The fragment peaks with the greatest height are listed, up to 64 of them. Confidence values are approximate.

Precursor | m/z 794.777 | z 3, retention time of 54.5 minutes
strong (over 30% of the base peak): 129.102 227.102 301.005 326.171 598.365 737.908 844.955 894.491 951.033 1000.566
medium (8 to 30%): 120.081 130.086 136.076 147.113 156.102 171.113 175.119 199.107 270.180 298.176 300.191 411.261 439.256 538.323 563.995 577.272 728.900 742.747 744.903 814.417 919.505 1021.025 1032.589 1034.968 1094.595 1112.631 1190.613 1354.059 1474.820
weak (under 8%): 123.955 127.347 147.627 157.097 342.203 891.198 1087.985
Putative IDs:
#1 GVPEVIVVDPAGHK[+86.0368]NTVPVNVR (very low, 30%)
Measured neutral mass: 2381.309 Da
Labelled peaks: 175.119 y1, 1112.631 y9, 1474.820 y13, 737.908 y13^2+, 844.955 y15^2+, 894.491 y16^2+, 951.033 y17^2+, 1000.566 y18^2+, 742.747 y20^3+, 157.097 b2, 728.900 y13-H2O^2+, 129.102 a2, 199.107 PE-CO internal, 227.102 PE internal, 298.176 TVP internal, 326.171 VPE internal, 342.203 EVI internal, 439.256 PEVI internal, 538.323 PEVIV internal

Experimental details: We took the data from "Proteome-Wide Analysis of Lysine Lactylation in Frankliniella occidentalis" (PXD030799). Material from Frankliniella sp. BIOUG14947-G11 was analysed. Recorded for this sample: material: whole insect; extract: anti-lactyllysine immunoaffinity enrichment. Cleaved with trypsin. MS2 spectra: HCD, acquired on Q Exactive HF.